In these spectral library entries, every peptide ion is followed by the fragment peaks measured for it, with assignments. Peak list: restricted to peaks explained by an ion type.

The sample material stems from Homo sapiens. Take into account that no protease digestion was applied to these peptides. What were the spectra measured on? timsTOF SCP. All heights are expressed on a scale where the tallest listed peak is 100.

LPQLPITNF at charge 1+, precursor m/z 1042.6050
#1 591.313=100 <y5>
#2 452.290=34 <b4>
#3 549.340=20 <b5>
#4 574.279=17 <y5-NH3>
#5 426.238=15 <internal-PITN>
#6 704.408=14 <y6>
#7 877.527=10 <b8>
#8 339.208=6 <b3>
#9 650.399=5 <internal-PQLPIT>
#10 746.467=5 <b7-NH3>
#11 929.503=5 <y8>
#12 280.132=5 <y2>
Assignment confidence: 98%

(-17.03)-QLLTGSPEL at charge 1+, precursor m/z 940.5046
#1 358.200=100 <y3>
#2 583.314=34 <b6>
#3 478.266=30 <b5-H2O>
#4 439.254=23 <b4>
#5 565.299=22 <b6-H2O>
#6 603.297=18 <y6>
#7 445.233=16 <y4>
#8 340.191=14 <y3-H2O>
#9 716.376=12 <y7>
#10 555.312=12 <a6>
#11 421.250=9 <b4-H2O>
#12 484.243=7 <y5-H2O>
#13 809.407=7 <b8>
#14 662.351=7 <b7-H2O>
#15 791.393=6 <b8-H2O>
#16 338.208=6 <b3>
#17 496.277=6 <b5>
#18 698.366=5 <y7-H2O>
#19 502.254=5 <y5>
#20 371.159=5 <internal-GSPE>
#21 411.260=4 <a4>
#22 227.107=4 <internal-PE>
#23 427.221=3 <y4-H2O>
#24 261.144=3 <y2>
Assignment confidence: 99%

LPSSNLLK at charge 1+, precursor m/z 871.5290
#1 612.335=100 <b6>
#2 499.252=76 <b5>
#3 584.338=64 <a6>
#4 854.507=58 <prec-NH3>
#5 758.441=56 <y7>
#6 697.431=41 <a7>
#7 725.413=38 <b7>
#8 471.260=26 <a5>
#9 595.321=25 <b6-NH3>
#10 741.420=25 <y7-NH3>
#11 481.240=21 <b5-H2O>
#12 853.519=20 <prec-H2O>
#13 574.355=18 <y5>
#14 385.209=12 <b4>
#15 708.397=9 <b7-NH3>
#16 487.327=9 <y4>
#17 373.289=8 <y3>
#18 661.392=8 <y6>
#19 482.232=5 <b5-NH3>
#20 341.225=5 <internal-NLL>
#21 298.177=4 <b3>
Assignment confidence: 98%

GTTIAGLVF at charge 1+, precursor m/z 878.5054
#1 596.342=100 <b7-H2O>
#2 614.353=82 <b7>
#3 586.357=63 <a7>
#4 695.412=55 <b8-H2O>
#5 483.259=49 <b6-H2O>
#6 713.420=42 <b8>
#7 501.270=39 <b6>
#8 355.202=22 <b4-H2O>
#9 373.212=22 <b4>
#10 685.426=21 <a8>
#11 341.221=21 <internal-AGLV>
#12 444.248=19 <b5>
#13 426.237=18 <b5-H2O>
#14 506.299=15 <y5>
#15 473.274=11 <a6>
#16 416.253=11 <a5>
#17 345.218=8 <a4>
#18 686.420=6 <a8 M+1>
#19 270.185=6 <internal-GLV>
Assignment confidence: 99%